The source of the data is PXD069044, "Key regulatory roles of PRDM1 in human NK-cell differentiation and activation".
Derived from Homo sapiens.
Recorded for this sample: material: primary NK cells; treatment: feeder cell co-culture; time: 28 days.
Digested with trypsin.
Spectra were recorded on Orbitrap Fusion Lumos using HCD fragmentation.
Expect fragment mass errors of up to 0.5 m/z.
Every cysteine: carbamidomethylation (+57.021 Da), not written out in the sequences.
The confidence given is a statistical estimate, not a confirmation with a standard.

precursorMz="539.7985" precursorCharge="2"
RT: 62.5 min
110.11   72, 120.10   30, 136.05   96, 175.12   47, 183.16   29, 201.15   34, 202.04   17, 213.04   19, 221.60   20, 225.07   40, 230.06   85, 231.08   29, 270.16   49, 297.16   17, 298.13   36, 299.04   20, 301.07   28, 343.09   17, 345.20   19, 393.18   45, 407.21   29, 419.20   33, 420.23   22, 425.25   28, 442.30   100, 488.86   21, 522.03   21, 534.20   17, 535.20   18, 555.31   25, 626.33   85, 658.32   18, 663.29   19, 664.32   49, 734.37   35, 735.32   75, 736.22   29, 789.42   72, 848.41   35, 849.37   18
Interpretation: ETLQVYLGR (0.90)
Elemental formula: C48H79N13O15
Error: +0.5 ppm
Share of listed intensity explained: 29%
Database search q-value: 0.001
From protein: Isoform 3 of Krueppel-like factor 12 (KLF12, Q9Y4X4-3)
Residues: 292-300
Taxon: Homo sapiens
Residues the ladder does not order: E1-T2, Q4-Y6, L7-G8
Labelled peaks:
- y1, 175.12
- y3, 345.20
- y6, 735.32
- y7, 848.41
- y7(2+), 425.25
- b2, 231.08
- b6, 734.37
- b2-18, 213.04
- Imm-Y, 136.05
- y6+i, 736.22
- y7+i, 849.37